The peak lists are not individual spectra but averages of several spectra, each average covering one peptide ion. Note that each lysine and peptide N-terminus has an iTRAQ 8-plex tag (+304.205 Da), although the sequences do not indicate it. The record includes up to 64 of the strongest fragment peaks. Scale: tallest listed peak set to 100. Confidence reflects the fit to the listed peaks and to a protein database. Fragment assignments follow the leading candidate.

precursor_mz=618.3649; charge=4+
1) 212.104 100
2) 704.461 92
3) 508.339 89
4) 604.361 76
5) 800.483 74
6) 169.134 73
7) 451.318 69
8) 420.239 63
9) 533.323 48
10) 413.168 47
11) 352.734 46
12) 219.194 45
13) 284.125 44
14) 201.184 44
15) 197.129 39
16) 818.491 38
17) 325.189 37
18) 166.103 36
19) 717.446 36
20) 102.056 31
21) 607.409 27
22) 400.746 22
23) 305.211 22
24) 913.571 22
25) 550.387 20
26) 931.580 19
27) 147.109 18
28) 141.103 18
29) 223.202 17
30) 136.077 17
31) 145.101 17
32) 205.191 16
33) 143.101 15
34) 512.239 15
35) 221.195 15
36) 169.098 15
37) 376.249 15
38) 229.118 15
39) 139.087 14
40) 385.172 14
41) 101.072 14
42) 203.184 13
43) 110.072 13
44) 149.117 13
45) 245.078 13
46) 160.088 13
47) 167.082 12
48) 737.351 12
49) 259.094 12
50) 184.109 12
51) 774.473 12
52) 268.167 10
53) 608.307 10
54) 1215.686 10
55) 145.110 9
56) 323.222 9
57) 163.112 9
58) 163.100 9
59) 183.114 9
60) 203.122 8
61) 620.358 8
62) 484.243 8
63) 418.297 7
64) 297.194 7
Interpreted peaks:
451.318,y1 +K
508.339,y2 +G
607.409,y3 +V
704.461,y4 +P
352.734,y4^2+
1215.686,y9
420.239,b1 +D
533.323,b2 +I
604.361,b3 +A
717.446,b4 +L
818.491,b5 +T
931.580,b6 +I
800.483,b5-H2O
913.571,b6-H2O
141.103,int. PA-CO
169.098,int. PA
169.134,int. VP-CO
184.109,int. PN-CO
197.129,int. VP
212.104,int. PN
229.118,int. EV
245.078,int. DE
284.125,int. PAD
325.189,int. IPN
413.168,int. PADE
512.239,int. PADEV
608.307,int. PNLPAD
102.056,imm(E)
305.211,tag ion
Top candidate: DIALTIPNLPADEVPVGK, very high
Modified residues: only the fixed ones
Share of listed intensity explained: 69%
Cleavages seen: 11 of 17
Protein's organism: Escherichia coli

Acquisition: Sampled organism(s): Escherichia coli. Fragmented by HCD.